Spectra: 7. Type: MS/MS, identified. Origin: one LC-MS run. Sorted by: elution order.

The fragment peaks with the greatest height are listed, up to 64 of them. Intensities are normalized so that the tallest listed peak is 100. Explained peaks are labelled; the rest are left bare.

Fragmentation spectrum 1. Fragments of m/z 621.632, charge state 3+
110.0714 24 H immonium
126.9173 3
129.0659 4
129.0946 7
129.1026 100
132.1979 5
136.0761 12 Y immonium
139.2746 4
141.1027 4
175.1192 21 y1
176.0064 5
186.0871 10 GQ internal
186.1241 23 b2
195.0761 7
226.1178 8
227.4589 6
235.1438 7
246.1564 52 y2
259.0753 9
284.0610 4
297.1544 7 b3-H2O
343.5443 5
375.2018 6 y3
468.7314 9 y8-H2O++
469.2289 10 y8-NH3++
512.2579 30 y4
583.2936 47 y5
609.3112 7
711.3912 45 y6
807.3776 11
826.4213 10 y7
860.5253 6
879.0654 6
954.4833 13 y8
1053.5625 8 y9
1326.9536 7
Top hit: GKEM[Oxidation]GQYVQDKAHEAR
How sure: 99%
Other possibilities: none in contention
Intensity explained: 60%
Order not fixed by the main ion series: G1-K2, E3-Y7

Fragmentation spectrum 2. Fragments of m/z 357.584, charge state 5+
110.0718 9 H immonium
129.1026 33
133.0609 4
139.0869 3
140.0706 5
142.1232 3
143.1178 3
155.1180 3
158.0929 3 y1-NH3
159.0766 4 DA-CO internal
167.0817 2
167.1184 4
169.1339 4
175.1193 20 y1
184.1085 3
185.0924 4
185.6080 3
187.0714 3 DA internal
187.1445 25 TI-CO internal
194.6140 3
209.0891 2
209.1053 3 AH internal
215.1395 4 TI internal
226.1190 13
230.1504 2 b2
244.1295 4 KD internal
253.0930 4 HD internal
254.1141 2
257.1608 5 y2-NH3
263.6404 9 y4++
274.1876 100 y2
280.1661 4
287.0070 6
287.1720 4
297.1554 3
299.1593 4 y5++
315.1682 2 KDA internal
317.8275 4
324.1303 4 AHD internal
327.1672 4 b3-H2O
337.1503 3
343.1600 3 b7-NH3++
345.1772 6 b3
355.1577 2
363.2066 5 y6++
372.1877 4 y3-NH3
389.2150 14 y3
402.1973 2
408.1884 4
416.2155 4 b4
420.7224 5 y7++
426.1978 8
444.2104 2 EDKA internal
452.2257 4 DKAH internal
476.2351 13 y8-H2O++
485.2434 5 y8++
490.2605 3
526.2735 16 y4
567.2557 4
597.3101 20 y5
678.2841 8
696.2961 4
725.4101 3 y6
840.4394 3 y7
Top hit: TKDAGQTIEDKAHDVR
How sure: 99%
Other possibilities: none in contention
Intensity explained: 67%
Order not fixed by the main ion series: T1-K2, G5-I8

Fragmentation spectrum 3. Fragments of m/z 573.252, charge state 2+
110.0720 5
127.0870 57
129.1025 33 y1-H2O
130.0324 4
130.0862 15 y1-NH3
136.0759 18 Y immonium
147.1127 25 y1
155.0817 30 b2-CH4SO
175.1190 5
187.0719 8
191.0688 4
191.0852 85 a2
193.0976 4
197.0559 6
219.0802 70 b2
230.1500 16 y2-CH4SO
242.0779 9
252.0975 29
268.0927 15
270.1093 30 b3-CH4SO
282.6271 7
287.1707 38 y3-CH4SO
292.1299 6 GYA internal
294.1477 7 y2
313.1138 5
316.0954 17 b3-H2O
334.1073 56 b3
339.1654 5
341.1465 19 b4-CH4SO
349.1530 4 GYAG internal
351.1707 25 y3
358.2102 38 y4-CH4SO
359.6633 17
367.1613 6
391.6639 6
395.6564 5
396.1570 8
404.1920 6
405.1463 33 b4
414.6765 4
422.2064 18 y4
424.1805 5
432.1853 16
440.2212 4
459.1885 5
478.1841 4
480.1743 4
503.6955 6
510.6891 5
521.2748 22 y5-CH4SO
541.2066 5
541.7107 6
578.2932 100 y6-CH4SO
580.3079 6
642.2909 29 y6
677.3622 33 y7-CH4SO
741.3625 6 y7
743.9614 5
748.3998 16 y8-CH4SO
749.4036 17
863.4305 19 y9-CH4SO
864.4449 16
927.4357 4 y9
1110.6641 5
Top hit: M[Oxidation]ADAVGYAGM[Oxidation]K
How sure: 99%
Other possibilities: none in contention
Intensity explained: 71%
Order not fixed by the main ion series: M1-A2, G6-Y7

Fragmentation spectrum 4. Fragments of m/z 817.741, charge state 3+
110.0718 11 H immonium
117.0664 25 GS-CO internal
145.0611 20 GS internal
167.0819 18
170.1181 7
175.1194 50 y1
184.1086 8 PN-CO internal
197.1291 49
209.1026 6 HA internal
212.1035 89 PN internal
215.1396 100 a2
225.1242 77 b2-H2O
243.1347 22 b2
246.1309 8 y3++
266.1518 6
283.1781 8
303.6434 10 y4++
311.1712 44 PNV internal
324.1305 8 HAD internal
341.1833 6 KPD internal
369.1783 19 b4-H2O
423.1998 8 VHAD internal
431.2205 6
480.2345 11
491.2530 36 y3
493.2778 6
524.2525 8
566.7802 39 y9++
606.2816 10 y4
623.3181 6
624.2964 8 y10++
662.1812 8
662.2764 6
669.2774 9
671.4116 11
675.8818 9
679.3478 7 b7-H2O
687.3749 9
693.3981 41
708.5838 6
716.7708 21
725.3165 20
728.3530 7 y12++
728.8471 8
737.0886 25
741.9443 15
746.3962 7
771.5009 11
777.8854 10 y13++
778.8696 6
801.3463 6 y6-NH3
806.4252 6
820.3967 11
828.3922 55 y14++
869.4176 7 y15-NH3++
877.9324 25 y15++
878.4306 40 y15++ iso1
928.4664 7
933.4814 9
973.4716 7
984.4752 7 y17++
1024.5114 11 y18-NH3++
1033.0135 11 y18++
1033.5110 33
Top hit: ELGSPNVVTVHADVSKPDDC[Carbamidomethyl]RR
How sure: 99%
Other possibilities: none in contention
Intensity explained: 66%
Order not fixed by the main ion series: E1-L2, G3-S4, N6-V7, H11-A12, V14-D18, C20-R21

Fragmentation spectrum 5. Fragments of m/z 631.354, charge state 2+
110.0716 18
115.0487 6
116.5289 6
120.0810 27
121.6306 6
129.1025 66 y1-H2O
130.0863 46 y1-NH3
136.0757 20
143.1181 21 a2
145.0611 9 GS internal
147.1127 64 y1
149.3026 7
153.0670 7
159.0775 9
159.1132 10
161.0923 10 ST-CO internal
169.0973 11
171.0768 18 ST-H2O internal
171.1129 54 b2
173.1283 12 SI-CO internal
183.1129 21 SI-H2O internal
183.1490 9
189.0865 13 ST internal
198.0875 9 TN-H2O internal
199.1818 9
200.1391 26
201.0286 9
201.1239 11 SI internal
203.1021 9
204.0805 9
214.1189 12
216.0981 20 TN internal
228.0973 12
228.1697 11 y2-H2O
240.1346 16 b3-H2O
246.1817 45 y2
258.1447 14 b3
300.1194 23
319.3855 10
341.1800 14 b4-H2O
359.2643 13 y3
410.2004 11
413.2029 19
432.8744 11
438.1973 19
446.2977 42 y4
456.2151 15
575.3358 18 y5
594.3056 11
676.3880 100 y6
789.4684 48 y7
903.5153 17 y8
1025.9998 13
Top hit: IGSTNITESIVK
How sure: 99%
Other possibilities: none in contention
Intensity explained: 67%
Order not fixed by the main ion series: I1-G2

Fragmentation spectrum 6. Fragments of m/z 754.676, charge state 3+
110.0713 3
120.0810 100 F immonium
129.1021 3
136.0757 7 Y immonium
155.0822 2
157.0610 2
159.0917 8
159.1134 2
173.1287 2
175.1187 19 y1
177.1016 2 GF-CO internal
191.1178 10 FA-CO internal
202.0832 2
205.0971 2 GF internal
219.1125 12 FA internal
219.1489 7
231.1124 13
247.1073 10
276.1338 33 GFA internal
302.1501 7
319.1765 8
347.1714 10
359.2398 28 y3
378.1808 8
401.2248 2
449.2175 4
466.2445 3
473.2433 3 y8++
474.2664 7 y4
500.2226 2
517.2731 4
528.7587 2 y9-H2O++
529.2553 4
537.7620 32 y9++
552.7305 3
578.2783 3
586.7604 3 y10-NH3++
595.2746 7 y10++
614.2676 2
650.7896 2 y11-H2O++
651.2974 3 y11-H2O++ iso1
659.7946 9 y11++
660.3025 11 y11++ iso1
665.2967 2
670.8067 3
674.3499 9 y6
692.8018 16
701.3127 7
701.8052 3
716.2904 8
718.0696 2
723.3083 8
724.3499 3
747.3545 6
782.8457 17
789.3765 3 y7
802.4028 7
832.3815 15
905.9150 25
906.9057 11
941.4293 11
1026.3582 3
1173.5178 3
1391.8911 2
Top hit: QGFAFVYMEDERDAEDAIR
How sure: 99%
Other possibilities: none in contention
Intensity explained: 53%
Order not fixed by the main ion series: Q1-M8, A14-E15, A17-I18

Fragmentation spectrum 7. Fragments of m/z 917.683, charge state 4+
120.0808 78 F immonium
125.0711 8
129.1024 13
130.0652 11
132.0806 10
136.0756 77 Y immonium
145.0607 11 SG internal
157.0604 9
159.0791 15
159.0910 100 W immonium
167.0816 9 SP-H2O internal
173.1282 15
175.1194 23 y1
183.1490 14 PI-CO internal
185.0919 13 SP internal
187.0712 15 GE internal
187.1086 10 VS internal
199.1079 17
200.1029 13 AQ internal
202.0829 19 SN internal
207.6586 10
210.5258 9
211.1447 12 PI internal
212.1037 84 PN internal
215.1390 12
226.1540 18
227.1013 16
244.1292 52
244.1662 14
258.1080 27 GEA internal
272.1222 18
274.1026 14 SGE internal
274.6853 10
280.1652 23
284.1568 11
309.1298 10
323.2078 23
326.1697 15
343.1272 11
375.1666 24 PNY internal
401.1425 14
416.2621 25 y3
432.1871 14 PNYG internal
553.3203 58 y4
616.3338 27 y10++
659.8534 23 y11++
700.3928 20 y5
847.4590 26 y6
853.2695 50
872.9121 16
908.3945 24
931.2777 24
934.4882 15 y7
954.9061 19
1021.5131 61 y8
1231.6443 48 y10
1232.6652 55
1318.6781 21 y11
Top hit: FSSGEAQYWPNYGSTATTTVSNSPISSFFHQLR
How sure: 90%
Other possibilities: none in contention
Intensity explained: 61%
Order not fixed by the main ion series: F1-N22, P24-I25, Q31-L32

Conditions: Material from Arabidopsis thaliana was analysed. Experimental condition: material: seedlings, 3 days old; strain: Col-0; genotype: wild type (no FLAG tag); extract: anti-FLAG immunoprecipitate; method: in-gel digest, nanoLC-MS/MS Q Exactive. Digest: trypsin. Fragmented using HCD.